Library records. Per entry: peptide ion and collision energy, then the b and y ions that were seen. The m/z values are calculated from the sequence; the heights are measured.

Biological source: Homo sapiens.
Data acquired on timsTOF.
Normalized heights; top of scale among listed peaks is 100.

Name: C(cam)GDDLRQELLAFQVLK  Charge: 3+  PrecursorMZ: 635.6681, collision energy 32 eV
359.265, 37% y3
448.113, 100% b4
636.306, 53% b11^2+
705.429, 35% y6
786.959, 74% y13^2+
818.513, 41% y7
844.473, 86% y14^2+
872.983, 44% y15^2+

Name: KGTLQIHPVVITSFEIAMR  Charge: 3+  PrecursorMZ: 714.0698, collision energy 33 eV
487.793, 56% b9^2+
490.281, 70% y4
537.327, 99% b10^2+
641.398, 34% b6
681.876, 100% y12^2+
766.392, 51% y6
778.457, 43% b7
853.424, 83% y7
918.025, 76% b17^2+
954.471, 66% y8
974.578, 80% b9
1006.554, 70% y18^2+
1073.647, 51% b10
1166.624, 28% y10

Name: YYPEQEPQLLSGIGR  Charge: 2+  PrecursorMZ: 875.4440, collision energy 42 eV
232.140, 88% y2
402.246, 22% y4
424.187, 50% b3
489.278, 46% y5
602.362, 54% y6
715.446, 8% y7
810.330, 55% b6
940.557, 100% y9
1069.600, 61% y10
1197.659, 9% y11
1423.754, 9% y13

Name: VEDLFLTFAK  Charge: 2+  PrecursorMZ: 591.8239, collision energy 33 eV
344.145, 84% b3
466.266, 100% y4
726.419, 17% y6
839.503, 45% y7
954.529, 58% y8
1083.572, 80% y9